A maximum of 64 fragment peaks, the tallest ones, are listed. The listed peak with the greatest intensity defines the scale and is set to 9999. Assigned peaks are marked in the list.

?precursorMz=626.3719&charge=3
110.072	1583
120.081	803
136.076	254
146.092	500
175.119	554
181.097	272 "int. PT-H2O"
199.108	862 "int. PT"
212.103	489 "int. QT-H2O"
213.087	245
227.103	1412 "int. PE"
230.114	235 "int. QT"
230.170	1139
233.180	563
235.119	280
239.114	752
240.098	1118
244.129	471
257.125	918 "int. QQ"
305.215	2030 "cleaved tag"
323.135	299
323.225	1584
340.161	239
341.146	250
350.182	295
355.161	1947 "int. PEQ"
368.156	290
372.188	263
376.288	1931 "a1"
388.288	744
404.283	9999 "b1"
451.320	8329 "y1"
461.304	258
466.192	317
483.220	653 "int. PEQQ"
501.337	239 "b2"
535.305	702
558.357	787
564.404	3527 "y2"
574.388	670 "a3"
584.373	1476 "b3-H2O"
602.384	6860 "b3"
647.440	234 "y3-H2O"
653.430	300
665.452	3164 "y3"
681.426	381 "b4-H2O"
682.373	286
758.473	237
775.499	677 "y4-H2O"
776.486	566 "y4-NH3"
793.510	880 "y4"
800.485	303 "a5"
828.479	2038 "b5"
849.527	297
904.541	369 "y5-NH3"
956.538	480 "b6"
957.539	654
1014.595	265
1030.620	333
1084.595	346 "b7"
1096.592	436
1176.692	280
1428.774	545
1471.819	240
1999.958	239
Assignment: [+304.2071]-VPTPEQQQTIK[+304.2071] [0.99]
PTMs: a TMTpro tag on the N-terminus and a TMTpro tag on K11; Chemical formula: C71[13C]14H143N17[15N]4O25; Theoretical neutral mass: 1876.0915 Da; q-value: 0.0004; Protein's organism: Python bivittatus

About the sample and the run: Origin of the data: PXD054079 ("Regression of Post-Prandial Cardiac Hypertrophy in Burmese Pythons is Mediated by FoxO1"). Sampled organism(s): Python bivittatus. Conditions of this sample: material: heart ventricle tissue; mixed: pooled feeding timepoints (TMT multiplex). The peptides come from proteins digested with trypsin. The instrument was Q Exactive HF-X. Charge deconvolution was applied to those fragments whose charge was readable.